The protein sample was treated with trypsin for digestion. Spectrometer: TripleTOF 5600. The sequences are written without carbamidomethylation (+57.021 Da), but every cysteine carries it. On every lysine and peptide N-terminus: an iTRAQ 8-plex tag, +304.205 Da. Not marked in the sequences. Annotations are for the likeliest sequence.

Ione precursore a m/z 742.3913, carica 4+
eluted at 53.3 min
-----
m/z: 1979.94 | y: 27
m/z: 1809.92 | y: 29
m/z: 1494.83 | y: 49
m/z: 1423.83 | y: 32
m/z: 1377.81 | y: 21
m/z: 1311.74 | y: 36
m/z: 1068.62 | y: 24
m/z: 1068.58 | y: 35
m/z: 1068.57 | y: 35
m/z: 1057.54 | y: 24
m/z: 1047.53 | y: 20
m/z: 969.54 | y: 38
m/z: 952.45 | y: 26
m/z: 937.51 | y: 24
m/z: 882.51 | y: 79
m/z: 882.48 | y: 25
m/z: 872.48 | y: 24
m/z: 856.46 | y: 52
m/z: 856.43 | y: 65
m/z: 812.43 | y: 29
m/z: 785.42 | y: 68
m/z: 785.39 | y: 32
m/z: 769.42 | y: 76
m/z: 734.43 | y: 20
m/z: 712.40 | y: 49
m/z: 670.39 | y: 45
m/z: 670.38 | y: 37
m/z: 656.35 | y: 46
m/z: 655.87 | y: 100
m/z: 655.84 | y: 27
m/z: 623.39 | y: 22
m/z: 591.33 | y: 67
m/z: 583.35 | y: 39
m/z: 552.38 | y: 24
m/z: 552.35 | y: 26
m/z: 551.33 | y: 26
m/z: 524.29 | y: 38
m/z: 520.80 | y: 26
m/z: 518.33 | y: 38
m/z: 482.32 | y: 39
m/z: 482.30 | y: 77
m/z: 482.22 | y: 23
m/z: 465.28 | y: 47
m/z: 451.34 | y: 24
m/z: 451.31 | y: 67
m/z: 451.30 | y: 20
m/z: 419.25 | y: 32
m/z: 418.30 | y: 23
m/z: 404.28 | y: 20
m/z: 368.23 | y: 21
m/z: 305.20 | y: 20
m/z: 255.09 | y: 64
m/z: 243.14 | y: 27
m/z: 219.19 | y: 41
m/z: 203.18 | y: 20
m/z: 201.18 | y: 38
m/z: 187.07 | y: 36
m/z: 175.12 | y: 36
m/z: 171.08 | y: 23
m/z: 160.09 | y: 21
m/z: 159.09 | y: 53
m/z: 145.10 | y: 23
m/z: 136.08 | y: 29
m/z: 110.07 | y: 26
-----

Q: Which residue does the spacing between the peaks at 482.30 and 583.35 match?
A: A difference of 101.05 is observed; it matches threonine (T), residue mass 101.05.

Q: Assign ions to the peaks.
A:
  175.12 y1 +R
  482.30 y4 +PPI
  583.35 y5 +T
  670.39 y6 +S
  785.42 y7 +D
  856.46 y8 +A
  969.54 y9 +L
  419.25 b1 +N
  518.33 b2 +V
  769.42 b4 +HN
  882.51 b5 +L
  1068.58 b6 +W
  591.33 b7^2 +L
  655.87 b8^2 +E
  1423.83 b9 +L
  712.40 b9^2
  1494.83 b10 +A
  812.43 b11^2 +E
  1809.92 b13 +GE
  368.23 y3-17
  465.28 y4-17
  1047.53 b16-17^2
  187.07 int(EG)
  110.07 immonium H
  159.09 immonium W

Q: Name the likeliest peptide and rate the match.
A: NVHNLWLELAEGETSLADSTPPIR
Est. probability: 99%

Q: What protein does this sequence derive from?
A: Nudix hydrolase domain-containing protein (Ahy_A10g048919, A0A445B665), residues 123 to 146 (shared; other genes: 1).

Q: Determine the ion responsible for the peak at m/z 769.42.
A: What appears at m/z 769.42 is b4, namely the first 4 residues (NVHN), charge 1+.

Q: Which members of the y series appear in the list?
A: y1, y4, y5, y6, y7, y8 and y9.

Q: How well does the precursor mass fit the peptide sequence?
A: The deviation from the calculated m/z of 742.3936 is -3.1 ppm.